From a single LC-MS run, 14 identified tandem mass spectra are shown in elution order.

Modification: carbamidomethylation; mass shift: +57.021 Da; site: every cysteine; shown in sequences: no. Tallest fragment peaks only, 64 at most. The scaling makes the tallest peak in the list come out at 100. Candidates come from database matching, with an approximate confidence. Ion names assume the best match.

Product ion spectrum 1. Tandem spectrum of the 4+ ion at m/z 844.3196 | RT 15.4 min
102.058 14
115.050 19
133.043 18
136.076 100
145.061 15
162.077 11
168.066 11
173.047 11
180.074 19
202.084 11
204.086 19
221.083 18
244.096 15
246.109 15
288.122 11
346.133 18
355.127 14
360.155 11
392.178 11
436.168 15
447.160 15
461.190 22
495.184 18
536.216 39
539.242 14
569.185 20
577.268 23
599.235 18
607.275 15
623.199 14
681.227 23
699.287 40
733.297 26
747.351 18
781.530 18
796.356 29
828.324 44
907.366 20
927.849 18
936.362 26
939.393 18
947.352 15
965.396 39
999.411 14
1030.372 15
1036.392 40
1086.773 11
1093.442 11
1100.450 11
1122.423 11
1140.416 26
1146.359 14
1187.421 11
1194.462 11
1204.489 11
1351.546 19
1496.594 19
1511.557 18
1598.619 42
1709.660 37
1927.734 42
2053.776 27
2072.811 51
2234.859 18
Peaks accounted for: 392.18 is y3+ +CGR | 536.22 is y5+ +GS | 699.29 is y6+ +Y | 828.32 is y7+ +E | 965.40 is y8+ +H | 1093.44 is y9+ +Q | 1351.55 is y12+ +SNG | 1511.56 is y13+ +C | 1598.62 is y14+ +S | 907.37 is y16++ +SQ | 1927.73 is y18+ +GG | 1036.39 is y20++ +GS | 2234.86 is y21+ +Y | 246.11 is b3+ +TGS | 1140.42 is b11+ | 461.19 is y4-H2O+ | 1709.66 is y15-NH3+ | 2053.78 is y20-H2O+ | 115.05 is internal GG | 145.06 is internal GS | 202.08 is internal SN | 133.04 is immonium C(cam) | 136.08 is immonium Y
Suggested sequence: TGSSQSSCCGQYGSGGSQSCSNGQHEYGSCGR
Conf.: fairly high, 90%
Chemical formula: C126H192N46O56S4 | Bond coverage: 14 of 31

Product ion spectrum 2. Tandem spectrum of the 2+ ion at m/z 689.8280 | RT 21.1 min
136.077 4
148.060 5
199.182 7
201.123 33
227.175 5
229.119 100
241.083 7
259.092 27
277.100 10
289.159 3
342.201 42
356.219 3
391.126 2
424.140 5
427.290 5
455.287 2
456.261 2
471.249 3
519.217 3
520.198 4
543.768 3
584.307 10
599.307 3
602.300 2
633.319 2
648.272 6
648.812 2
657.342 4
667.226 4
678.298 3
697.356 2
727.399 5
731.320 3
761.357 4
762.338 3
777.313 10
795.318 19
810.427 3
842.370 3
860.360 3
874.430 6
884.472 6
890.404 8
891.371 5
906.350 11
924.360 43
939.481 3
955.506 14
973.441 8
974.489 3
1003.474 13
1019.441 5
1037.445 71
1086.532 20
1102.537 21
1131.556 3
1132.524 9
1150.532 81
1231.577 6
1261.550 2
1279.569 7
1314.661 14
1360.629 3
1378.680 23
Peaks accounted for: 148.06 is y1+ +E | 277.10 is y2+ +E | 424.14 is y3+ +M(ox) | 667.23 is y6+ +GDA | 795.32 is y7+ +K | 924.36 is y8+ +E | 1037.45 is y9+ +I | 519.22 is y9++ | 1150.53 is y10+ +I | 1279.57 is y11+ +E | 229.12 is b2+ +VE | 342.20 is b3+ +I | 455.29 is b4+ +I | 884.47 is b8+ | 955.51 is b9+ +A | 1102.54 is b10+ +M(ox) | 1231.58 is b11+ +E | 259.09 is y2-H2O+ | 731.32 is y7-CH4SO+ | 777.31 is y7-H2O+ | 860.36 is y8-CH4SO+ | 906.35 is y8-H2O+ | 973.44 is y9-CH4SO+ | 1019.44 is y9-H2O+ | 1086.53 is y10-CH4SO+ | 1132.52 is y10-H2O+ | 1261.55 is y11-H2O+ | 201.12 is a2+ | 427.29 is a4+ | 199.18 is internal II-CO | 227.18 is internal II | 356.22 is internal EII | 391.13 is internal GDAM(ox)
Suggested sequence: VEIIEKGDAM(ox)EE
Conf.: high, 99%
Chemical formula: C57H95N13O24S | Bond coverage: 10 of 11

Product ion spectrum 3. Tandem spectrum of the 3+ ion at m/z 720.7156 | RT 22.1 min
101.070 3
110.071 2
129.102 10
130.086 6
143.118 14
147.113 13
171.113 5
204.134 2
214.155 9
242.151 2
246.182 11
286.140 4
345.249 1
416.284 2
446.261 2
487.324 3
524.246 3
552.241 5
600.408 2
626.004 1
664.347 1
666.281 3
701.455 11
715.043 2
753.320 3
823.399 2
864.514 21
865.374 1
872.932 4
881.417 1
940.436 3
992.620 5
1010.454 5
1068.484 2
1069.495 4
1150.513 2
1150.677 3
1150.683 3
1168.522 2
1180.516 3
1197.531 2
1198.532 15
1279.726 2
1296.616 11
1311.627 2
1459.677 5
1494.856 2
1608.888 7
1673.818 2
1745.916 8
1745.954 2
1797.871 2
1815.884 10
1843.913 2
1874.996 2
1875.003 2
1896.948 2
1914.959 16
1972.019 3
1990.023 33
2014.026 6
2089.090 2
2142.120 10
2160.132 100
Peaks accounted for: 147.11 is y1+ +K | 246.18 is y2+ +V | 345.25 is y3+ +V | 416.28 is y4+ +A | 487.32 is y5+ +A | 600.41 is y6+ +L | 701.46 is y7+ +T | 864.51 is y8+ +Y | 992.62 is y9+ +K | 1150.68 is y11+ +GT | 1279.73 is y12+ +E | 1494.86 is y14+ +SK | 1608.89 is y15+ +N | 1745.95 is y16+ +H | 1875.00 is y17+ +E | 1990.02 is y18+ +D | 2089.09 is y19+ +V | 171.11 is b2+ +AV | 286.14 is b3+ +D | 552.24 is b5+ +EH | 666.28 is b6+ +N | 753.32 is b7+ +S | 881.42 is b8+ +K | 1010.45 is b9+ +E | 1168.52 is b11+ +GT | 1296.62 is b12+ +K | 1459.68 is b13+ +Y | 1673.82 is b15+ +TL | 872.93 is b16++ +A | 1815.88 is b17+ +A | 1914.96 is b18+ +V | 2014.03 is b19+ +V | 129.10 is y1-H2O+ | 130.09 is y1-NH3+ | 1972.02 is y18-H2O+ | 1150.51 is b11-H2O+ | 1797.87 is b17-H2O+ | 1896.95 is b18-H2O+ | 143.12 is a2+ | 524.25 is a5+ | 715.04 is parent-NH3+++ | 2160.13 is parent+ | 242.15 is internal AAV | 110.07 is immonium H
Suggested sequence: AVDEHNSKEGTKYTLAAVVK
Conf.: high, 99%
Chemical formula: C94H154N26O32 | Bond coverage: 18 of 19

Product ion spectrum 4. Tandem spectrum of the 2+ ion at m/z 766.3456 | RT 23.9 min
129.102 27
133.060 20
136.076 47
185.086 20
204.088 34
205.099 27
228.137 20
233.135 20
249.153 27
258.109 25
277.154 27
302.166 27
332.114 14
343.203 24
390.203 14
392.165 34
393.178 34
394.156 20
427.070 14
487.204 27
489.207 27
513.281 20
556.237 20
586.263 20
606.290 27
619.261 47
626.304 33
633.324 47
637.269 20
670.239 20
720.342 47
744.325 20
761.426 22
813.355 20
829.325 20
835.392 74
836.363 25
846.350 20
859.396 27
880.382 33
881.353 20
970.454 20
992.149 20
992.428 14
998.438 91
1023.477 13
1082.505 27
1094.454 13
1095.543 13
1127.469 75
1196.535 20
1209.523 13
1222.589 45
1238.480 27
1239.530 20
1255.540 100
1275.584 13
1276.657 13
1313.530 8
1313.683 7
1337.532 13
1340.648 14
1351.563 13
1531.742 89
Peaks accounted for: 392.17 is y3+ +CGR | 720.34 is y6+ +NTI | 998.44 is y8+ +YD | 1127.47 is y9+ +E | 1255.54 is y10+ +Q | 277.15 is b2+ +YL | 619.26 is y10-H2O++ | 489.21 is internal NTIC | 136.08 is immonium Y
Suggested sequence: YLQEYDNTICGR
Conf.: fairly high, 90%
Chemical formula: C65H98N18O23S | Bond coverage: 5 of 11

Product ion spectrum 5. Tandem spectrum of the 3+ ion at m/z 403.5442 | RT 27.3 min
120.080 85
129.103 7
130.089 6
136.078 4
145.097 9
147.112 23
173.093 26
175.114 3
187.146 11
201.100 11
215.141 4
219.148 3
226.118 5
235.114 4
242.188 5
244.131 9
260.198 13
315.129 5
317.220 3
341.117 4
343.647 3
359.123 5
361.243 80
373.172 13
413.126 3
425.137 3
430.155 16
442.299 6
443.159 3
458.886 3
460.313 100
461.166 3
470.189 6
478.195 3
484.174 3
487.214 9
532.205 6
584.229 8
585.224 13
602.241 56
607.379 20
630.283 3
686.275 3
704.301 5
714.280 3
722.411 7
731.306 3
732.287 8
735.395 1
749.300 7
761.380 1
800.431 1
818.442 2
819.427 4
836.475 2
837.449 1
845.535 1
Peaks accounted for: 147.11 is y1+ +K | 260.20 is y2+ +L | 361.24 is y3+ +T | 460.31 is y4+ +V | 607.38 is y5+ +F | 722.41 is y6+ +D | 173.09 is b2+ +TA | 244.13 is b3+ +A | 373.17 is b4+ +E | 487.21 is b5+ +N | 602.24 is b6+ +D | 749.30 is b7+ +F | 129.10 is y1-H2O+ | 130.09 is y1-NH3+ | 242.19 is y2-H2O+ | 442.30 is y4-H2O+ | 818.44 is y7-H2O+ | 819.43 is y7-NH3+ | 226.12 is b3-H2O+ | 470.19 is b5-NH3+ | 584.23 is b6-H2O+ | 585.22 is b6-NH3+ | 731.31 is b7-H2O+ | 732.29 is b7-NH3+ | 145.10 is a2+ | 187.15 is internal TL-CO | 215.14 is internal TL | 315.13 is internal AEN | 430.16 is internal AEND | 120.08 is immonium F
Suggested sequence: TAAENDFVTLK
Conf.: high, 99%
Chemical formula: C53H85N13O19 | Bond coverage: 9 of 10

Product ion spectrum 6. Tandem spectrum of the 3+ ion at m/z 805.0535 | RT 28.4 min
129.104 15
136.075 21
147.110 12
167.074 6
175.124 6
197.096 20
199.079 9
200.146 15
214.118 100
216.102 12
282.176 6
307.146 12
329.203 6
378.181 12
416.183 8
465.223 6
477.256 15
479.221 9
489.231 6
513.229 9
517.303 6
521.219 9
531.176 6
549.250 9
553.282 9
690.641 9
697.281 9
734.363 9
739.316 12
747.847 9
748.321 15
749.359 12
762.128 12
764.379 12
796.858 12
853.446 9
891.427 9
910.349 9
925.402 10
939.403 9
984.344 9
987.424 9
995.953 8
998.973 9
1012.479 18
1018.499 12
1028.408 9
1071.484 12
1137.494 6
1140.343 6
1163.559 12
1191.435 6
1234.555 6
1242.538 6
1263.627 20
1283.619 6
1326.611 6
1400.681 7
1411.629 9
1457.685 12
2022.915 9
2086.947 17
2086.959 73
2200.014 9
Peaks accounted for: 147.11 is y1+ +K | 307.15 is y2+ +C | 378.18 is y3+ +A | 477.26 is y4+ +V | 553.28 is y10++ | 1263.63 is y12+ +TG | 1400.68 is y13+ +H | 1457.69 is y14+ +G | 2086.96 is y20+ | 2200.01 is y21+ +L | 214.12 is b2+ +VN | 1018.50 is b20++ | 197.10 is b2-NH3+ | 1234.56 is b12-NH3+
Suggested sequence: VNLPNGDM(ox)VGHTGDIEATVVACK
Conf.: fairly high, 90%
Chemical formula: C100H165N29O36S2 | Bond coverage: 10 of 22

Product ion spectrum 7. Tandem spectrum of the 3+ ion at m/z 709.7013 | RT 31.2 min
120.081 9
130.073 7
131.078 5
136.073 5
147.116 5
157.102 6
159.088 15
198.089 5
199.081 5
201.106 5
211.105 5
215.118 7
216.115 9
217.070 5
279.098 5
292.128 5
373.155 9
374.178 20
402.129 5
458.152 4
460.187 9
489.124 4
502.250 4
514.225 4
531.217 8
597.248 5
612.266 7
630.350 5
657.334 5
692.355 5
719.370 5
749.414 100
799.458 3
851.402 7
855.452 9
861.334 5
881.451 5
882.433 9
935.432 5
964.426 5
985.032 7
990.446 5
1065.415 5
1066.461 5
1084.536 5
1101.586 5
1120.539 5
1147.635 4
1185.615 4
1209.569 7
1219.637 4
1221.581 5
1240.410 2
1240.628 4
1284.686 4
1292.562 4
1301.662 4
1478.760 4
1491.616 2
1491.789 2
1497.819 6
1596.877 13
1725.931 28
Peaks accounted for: 147.12 is y1+ +K | 1101.59 is y9+ | 1497.82 is y13+ | 749.41 is y13++ | 1596.88 is y14+ +V | 1725.93 is y15+ +E | 985.03 is y17++ +GW | 531.22 is b5+ | 1084.54 is y9-NH3+ | 1284.69 is y11-NH3+ | 198.09 is b3-H2O+ | 612.27 is b6-H2O+
Suggested sequence: ASGWEVPVSIELKRPNGCK
Conf.: fairly high, 90%
Chemical formula: C93H151N27O28S | Bond coverage: 6 of 18

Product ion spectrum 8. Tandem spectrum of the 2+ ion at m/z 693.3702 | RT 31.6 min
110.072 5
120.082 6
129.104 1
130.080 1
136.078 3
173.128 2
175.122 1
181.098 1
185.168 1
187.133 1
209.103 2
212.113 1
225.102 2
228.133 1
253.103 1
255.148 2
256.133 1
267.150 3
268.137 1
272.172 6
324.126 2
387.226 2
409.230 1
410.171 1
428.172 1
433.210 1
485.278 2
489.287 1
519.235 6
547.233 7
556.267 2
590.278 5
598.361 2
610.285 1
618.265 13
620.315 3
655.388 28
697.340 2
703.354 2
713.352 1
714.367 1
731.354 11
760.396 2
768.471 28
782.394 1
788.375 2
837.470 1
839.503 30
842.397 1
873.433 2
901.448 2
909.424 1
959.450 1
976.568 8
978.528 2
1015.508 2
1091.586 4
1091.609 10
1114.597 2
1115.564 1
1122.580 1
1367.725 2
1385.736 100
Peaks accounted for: 175.12 is y1+ +R | 272.17 is y2+ +P | 485.28 is y4+ +NV | 598.36 is y5+ +I | 655.39 is y6+ +G | 768.47 is y7+ +I | 839.50 is y8+ +A | 976.57 is y9+ +H | 1091.59 is y10+ +D | 410.17 is b3+ +FFD | 547.23 is b4+ +H | 618.27 is b5+ +A | 731.35 is b6+ +I | 788.38 is b7+ +G | 901.45 is b8+ +I | 1015.51 is b9+ +N | 255.15 is y2-NH3+ | 713.35 is b6-H2O+ | 267.15 is a2+ | 519.24 is a4+ | 703.35 is a6+ | 1385.74 is parent+ | 209.10 is internal HA | 228.13 is internal IN | 110.07 is immonium H | 120.08 is immonium F
Suggested sequence: FFDHAIGINVPR
Conf.: high, 99%
Chemical formula: C65H96N18O16 | Bond coverage: 10 of 11

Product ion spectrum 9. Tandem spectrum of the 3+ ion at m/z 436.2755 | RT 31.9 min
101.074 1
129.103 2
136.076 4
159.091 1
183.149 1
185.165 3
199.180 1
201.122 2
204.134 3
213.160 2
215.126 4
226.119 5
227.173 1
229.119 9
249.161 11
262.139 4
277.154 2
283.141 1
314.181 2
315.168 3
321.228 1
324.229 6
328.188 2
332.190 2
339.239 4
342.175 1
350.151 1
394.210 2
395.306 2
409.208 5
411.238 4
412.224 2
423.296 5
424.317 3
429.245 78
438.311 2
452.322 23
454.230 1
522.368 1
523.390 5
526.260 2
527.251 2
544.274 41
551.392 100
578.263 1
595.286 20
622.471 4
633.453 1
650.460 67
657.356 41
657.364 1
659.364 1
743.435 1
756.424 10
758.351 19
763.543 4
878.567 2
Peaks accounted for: 204.13 is y2+ +GK | 332.19 is y3+ +Q | 429.25 is y4+ +P | 215.13 is y4++ | 544.27 is y5+ +D | 657.36 is y6+ +L | 756.42 is y7+ +V | 339.24 is b3+ +KPL | 452.32 is b4+ +L | 551.39 is b5+ +V | 650.46 is b6+ +V | 763.54 is b7+ +L | 878.57 is b8+ +D | 129.10 is y1-H2O+ | 314.18 is y3-H2O+ | 315.17 is y3-NH3+ | 526.26 is y5-H2O+ | 321.23 is b3-H2O+ | 185.17 is internal LV-CO | 201.12 is internal LD-CO | 213.16 is internal LV | 226.12 is internal PQ | 229.12 is internal LD | 283.14 is internal PQG | 324.23 is internal PLL | 328.19 is internal VLD | 423.30 is internal PLLV | 454.23 is internal LDPQ | 522.37 is internal PLLVV
Suggested sequence: KPLLVVLDPQGK
Conf.: high, 99%
Chemical formula: C61H107N15O16 | Bond coverage: 8 of 11

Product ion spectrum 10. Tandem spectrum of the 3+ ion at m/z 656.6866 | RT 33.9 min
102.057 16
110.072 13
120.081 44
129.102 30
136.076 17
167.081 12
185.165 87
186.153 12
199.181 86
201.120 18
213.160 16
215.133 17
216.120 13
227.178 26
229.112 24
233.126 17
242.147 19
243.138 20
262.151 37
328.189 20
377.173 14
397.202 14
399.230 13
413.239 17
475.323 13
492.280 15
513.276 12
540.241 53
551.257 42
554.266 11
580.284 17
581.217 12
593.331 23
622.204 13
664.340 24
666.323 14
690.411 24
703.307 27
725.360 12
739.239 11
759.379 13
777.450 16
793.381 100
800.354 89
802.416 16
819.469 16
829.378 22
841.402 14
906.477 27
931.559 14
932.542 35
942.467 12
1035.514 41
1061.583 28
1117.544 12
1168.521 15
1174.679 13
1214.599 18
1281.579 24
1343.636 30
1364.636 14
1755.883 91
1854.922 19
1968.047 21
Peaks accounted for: 829.38 is y7+ | 942.47 is y8+ +I | 1214.60 is y11+ +SGK | 1343.64 is y12+ +E | 1755.88 is y16+ | 1854.92 is y17+ +V | 213.16 is b2+ +LV | 328.19 is b3+ +D | 129.10 is y1-H2O+ | 185.17 is a2+ | 1968.05 is parent+ | 413.24 is internal DLAL | 120.08 is immonium F | 136.08 is immonium Y
Suggested sequence: LVDLALESGKIYEGEGFK
Conf.: fairly high, 90%
Chemical formula: C90H142N20O29 | Bond coverage: 7 of 17

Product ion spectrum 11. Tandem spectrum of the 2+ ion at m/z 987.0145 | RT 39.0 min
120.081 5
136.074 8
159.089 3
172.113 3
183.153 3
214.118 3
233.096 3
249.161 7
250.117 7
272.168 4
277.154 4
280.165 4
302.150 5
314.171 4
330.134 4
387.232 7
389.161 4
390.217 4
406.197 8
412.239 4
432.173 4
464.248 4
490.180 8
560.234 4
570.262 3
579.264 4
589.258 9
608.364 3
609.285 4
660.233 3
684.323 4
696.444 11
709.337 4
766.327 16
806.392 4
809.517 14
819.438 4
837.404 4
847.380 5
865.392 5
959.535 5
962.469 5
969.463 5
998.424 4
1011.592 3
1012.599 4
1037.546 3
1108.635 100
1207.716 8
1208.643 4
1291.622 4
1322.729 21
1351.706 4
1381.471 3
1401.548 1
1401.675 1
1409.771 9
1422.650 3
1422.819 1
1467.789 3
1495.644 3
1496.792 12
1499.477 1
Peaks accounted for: 272.17 is y2+ +PR | 696.44 is y6+ | 809.52 is y7+ +L | 1011.59 is y9+ +SD | 1108.64 is y10+ +P | 1207.72 is y11+ +V | 1322.73 is y12+ +D | 1409.77 is y13+ +S | 1496.79 is y14+ +S | 277.15 is b2+ +YL | 406.20 is b3+ +E | 766.33 is b7+ | 865.39 is b8+ +V | 847.38 is b8-H2O+ | 249.16 is a2+ | 314.17 is internal LEA | 136.07 is immonium Y
Suggested sequence: YLEASSDVPSDLPTLLPR
Conf.: high, 99%
Chemical formula: C88H141N21O30 | Bond coverage: 11 of 17

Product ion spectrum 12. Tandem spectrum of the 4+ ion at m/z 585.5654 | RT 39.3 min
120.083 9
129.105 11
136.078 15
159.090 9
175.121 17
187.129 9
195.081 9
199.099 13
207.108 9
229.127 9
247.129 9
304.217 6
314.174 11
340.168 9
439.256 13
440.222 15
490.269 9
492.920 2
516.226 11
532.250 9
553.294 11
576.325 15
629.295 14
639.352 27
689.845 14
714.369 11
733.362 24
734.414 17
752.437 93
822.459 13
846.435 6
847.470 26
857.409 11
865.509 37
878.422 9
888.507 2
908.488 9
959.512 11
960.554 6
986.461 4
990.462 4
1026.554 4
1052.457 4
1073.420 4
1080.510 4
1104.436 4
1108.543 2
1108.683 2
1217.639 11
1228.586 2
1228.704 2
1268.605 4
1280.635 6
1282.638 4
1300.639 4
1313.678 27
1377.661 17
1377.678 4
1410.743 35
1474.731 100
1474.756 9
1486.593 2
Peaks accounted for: 175.12 is y1+ +R | 733.36 is y5+ | 846.44 is y6+ +L | 959.51 is y7+ +I | 1280.64 is y10+ +SSM(ox) | 1377.68 is y11+ +P | 1474.73 is y12+ +P | 639.35 is b6+ | 752.44 is b7+ +L | 865.51 is b8+ +L | 1313.68 is y11-CH4SO+ | 1410.74 is y12-CH4SO+ | 734.41 is b7-H2O+ | 439.26 is internal PLDL | 629.30 is internal PPSSM(ox)I | 159.09 is immonium W
Suggested sequence: AKNPLDLLPPSSM(ox)ILDEWKR
Conf.: fairly high, 90%
Chemical formula: C105H171N27O31S | Bond coverage: 9 of 19

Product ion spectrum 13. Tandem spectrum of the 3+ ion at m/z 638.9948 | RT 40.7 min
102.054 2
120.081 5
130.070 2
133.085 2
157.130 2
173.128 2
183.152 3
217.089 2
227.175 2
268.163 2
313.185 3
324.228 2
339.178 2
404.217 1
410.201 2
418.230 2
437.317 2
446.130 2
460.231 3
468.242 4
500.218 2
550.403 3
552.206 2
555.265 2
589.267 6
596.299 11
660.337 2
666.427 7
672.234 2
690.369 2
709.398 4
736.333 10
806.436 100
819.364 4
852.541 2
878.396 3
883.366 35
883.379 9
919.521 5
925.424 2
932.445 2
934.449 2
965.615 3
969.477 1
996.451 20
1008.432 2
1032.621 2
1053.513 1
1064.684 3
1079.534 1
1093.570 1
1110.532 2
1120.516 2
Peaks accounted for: 468.24 is y4+ | 596.30 is y6+ +GA | 709.40 is y7+ +I | 806.44 is y8+ +P | 919.52 is y9+ +L | 1032.62 is y10+ +I | 460.23 is b4+ | 589.27 is b5+ +E | 736.33 is b6+ +F | 883.37 is b7+ +M(ox) | 996.45 is b8+ +I | 268.16 is b3-CH4SO+ | 819.36 is b7-CH4SO+ | 227.18 is internal IL | 324.23 is internal ILP | 102.05 is immonium E | 120.08 is immonium F
Suggested sequence: LAM(ox)QEFM(ox)ILPIGASSFK
Conf.: high, 99%
Chemical formula: C87H139N19O25S2 | Bond coverage: 9 of 16

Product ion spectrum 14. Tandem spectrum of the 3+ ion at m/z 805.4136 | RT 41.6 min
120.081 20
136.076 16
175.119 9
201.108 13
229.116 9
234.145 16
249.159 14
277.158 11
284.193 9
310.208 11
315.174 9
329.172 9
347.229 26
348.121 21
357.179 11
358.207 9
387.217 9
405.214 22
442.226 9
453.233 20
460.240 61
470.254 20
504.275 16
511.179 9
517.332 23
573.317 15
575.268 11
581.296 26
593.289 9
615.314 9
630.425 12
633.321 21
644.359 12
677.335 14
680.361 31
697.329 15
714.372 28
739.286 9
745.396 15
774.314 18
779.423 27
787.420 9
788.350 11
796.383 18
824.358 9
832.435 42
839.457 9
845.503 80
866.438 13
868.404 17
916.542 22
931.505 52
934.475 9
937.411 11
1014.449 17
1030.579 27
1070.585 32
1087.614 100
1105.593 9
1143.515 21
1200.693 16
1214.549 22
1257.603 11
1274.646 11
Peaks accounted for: 234.15 is y2+ +SK | 347.23 is y3+ +L | 517.33 is y5+ +GI | 630.43 is y6+ +I | 845.50 is y9+ +GSA | 916.54 is y10+ +A | 1030.58 is y11+ +N | 1087.61 is y12+ +G | 1200.69 is y13+ +I | 277.16 is b2+ +LY | 405.21 is b3+ +Q | 504.28 is b4+ +V | 633.32 is b5+ +E | 796.38 is b6+ +Y | 1014.45 is b8+ +AM(ox) | 1143.52 is b9+ +E | 1214.55 is b10+ +A | 1070.59 is y12-NH3+ | 615.31 is b5-H2O+ | 249.16 is a2+ | 229.12 is internal VE | 348.12 is internal AM(ox)E | 357.18 is internal QVE | 136.08 is immonium Y
Suggested sequence: LYQVEYAM(ox)EAIGNAGSAIGILSK
Conf.: high, 99%
Chemical formula: C107H172N26O35S | Bond coverage: 16 of 22

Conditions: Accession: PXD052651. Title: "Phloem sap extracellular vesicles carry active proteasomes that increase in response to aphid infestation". Taxonomy: Cucumis melo var. momordica. The study characterises the proteome of extracellular vesicles isolated from melon phloem sap and asks how it changes in response to aphid infestation. Vesicle samples from aphid-infested and non-infested plants were analysed; each run holds two pooled samples, with two runs per condition. Sample details: material: phloem sap extracellular vesicles. The sample was digested using trypsin. Data were collected on TripleTOF 5600.